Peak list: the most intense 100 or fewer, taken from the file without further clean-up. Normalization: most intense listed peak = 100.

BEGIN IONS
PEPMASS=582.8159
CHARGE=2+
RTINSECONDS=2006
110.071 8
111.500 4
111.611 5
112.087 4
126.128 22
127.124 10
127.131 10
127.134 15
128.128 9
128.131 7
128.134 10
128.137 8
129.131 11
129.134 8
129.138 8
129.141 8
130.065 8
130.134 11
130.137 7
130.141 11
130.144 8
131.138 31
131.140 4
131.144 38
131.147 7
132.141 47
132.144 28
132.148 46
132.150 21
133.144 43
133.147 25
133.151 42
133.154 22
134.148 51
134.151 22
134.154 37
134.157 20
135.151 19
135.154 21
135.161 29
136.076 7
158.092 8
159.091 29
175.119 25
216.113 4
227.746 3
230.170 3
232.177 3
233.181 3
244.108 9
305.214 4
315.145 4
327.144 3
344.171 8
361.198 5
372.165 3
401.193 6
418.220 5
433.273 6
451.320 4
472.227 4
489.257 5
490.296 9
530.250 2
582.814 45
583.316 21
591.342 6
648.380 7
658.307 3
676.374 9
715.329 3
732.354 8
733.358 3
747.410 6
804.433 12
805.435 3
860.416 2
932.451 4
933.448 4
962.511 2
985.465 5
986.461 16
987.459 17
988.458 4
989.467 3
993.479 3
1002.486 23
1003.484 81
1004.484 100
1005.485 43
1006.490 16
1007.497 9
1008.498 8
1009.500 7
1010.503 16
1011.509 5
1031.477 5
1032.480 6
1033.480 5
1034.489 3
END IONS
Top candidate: (tmtpro)-QGWAGWR
Assignment confidence: almost certain
Chemical formula: C48[13C]7H78N14[15N]2O12
Error: +1.0 ppm
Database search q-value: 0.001
From protein: A-kinase anchor protein 12 (AKAP12, Q02952)
Position in protein: 302-308
Species: Homo sapiens
Neutral mass: 1163.617 Da
Specificity: one end was not made by the enzyme
Order not fixed by the main ion series: none
Assignments: 112.09 immonium R-NH3, 126.13 tag reporter, 127.12 tag reporter, 127.13 tag reporter, 127.13 tag reporter, 128.13 tag reporter, 128.13 tag reporter, 128.13 tag reporter, 128.14 tag reporter, 129.13 tag reporter, 129.13 tag reporter, 129.14 tag reporter, 129.14 tag reporter, 130.13 tag reporter, 130.14 tag reporter, 130.14 tag reporter, 130.14 tag reporter, 131.14 tag reporter, 131.14 tag reporter, 131.14 tag reporter, 131.15 tag reporter, 132.14 tag reporter, 132.14 tag reporter, 132.15 tag reporter, 132.15 tag reporter, 133.14 tag reporter, 133.15 tag reporter, 133.15 tag reporter, 133.15 tag reporter, 134.15 tag reporter, 134.15 tag reporter, 134.15 tag reporter, 134.16 tag reporter, 135.15 tag reporter, 135.15 tag reporter, 135.16 tag reporter, 158.09 y1-NH3, 159.09 immonium W, 175.12 y1, 305.21 whole tag, 315.15 internal GWA, 344.17 y2-NH3, 361.20 y2, 372.17 internal GWAG, 401.19 y3-NH3, 418.22 y3, 433.27 b1, 472.23 y4-NH3, 489.26 y4, 490.30 b2, 582.81 prec^2+, 583.32 prec^2+ 13C, 648.38 a3, 658.31 y5-NH3, 676.37 b3, 715.33 y6-NH3, 732.35 y6, 733.36 y6 13C, 747.41 b4, 804.43 b5, 805.44 b5 13C

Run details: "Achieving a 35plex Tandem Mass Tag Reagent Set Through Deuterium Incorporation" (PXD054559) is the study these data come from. The biological material was derived from Homo sapiens. The sample: material: cells. Digest: trypsin. Fragmentation | HCD.